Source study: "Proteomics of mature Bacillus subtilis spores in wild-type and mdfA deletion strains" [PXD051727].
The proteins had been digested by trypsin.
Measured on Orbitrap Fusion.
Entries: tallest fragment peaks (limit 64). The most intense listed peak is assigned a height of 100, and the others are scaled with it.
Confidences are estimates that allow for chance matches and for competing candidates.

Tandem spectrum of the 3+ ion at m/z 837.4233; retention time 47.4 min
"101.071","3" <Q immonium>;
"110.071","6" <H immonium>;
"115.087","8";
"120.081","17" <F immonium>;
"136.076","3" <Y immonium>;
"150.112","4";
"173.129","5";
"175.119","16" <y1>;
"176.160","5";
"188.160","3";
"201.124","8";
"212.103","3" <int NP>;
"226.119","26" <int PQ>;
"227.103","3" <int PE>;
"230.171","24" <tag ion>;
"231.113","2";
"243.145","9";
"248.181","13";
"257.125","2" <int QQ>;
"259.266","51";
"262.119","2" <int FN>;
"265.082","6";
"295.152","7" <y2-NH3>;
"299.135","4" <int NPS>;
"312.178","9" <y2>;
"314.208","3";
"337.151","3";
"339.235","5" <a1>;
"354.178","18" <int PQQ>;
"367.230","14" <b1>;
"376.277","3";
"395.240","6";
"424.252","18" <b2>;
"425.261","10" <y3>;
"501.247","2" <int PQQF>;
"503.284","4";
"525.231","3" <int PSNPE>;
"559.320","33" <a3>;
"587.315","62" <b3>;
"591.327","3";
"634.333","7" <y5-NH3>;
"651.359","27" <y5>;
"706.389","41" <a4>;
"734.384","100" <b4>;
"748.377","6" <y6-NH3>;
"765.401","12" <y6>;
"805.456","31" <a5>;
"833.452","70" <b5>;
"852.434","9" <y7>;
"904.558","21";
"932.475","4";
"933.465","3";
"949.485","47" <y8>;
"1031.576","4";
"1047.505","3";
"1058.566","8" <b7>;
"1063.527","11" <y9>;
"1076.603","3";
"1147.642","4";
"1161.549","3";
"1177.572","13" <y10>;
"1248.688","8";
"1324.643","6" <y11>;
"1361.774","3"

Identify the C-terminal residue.
Arginine, i.e. R.

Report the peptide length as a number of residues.
It has 19 residues.

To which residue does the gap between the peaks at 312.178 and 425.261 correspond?
It works out to 113.083, which fits leucine or isoleucine (L/I) (residue mass 113.084).

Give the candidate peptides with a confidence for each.
(tmt)-HGYFVPQQFNNPSNPEIHR
Match probability: 99%

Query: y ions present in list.
y1, y2, y3, y5, y6, y7, y8, y9, y10 and y11.

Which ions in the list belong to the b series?
b1, b2, b3, b4, b5 and b7.

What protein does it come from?
Cysteine synthase (cysK, P37887), residues 137 to 155.